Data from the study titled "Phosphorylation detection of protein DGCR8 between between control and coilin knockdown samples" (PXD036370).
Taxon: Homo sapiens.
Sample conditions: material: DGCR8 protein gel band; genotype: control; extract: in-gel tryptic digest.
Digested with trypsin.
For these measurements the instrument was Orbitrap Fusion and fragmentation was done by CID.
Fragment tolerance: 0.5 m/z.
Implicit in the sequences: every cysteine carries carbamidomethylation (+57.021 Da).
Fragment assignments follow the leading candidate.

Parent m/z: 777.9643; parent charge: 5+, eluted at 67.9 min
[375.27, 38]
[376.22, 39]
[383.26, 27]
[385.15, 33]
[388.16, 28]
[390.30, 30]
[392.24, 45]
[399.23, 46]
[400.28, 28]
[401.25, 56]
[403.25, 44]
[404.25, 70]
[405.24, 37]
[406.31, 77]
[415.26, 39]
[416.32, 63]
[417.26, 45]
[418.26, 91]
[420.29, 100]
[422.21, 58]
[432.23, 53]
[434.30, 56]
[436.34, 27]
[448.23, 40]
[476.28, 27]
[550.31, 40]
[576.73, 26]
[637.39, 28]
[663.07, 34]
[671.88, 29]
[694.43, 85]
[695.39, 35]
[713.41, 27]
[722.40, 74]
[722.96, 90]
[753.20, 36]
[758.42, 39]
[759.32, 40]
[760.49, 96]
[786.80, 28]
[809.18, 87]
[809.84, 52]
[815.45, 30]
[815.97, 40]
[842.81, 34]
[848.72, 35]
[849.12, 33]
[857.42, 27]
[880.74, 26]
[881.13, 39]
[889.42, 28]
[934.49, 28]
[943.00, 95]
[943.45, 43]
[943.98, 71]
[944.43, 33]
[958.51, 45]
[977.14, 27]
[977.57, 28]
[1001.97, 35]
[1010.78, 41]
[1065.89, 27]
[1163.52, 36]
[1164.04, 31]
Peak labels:
y(4)+ 392.24
y(6)+ 550.31
y(7)+ 637.39
y(8)+ 694.43
y(9)+ 857.42
y(10)+ 958.51
y(14)++ 671.88
y(21)++ 1001.97
y(22)++ 1065.89
b(9)++ 576.73
b(15)++ 943.00
y(5)-NH3+ 476.28
y(8)+ isotope 695.39
Candidate sequences:
1. VRPVYNFFECENP[+15.9949]SEPFGASVTIDGVTYGSGTASSK [20%]
2. VRP[+15.9949]VYNFFECENPSEPFGASVTIDGVTYGSGTASSK [10%]
3. VRPVYNFFECENPSEP[+15.9949]FGASVTIDGVTYGSGTASSK [5%]
Neutral mass: 3884.785 Da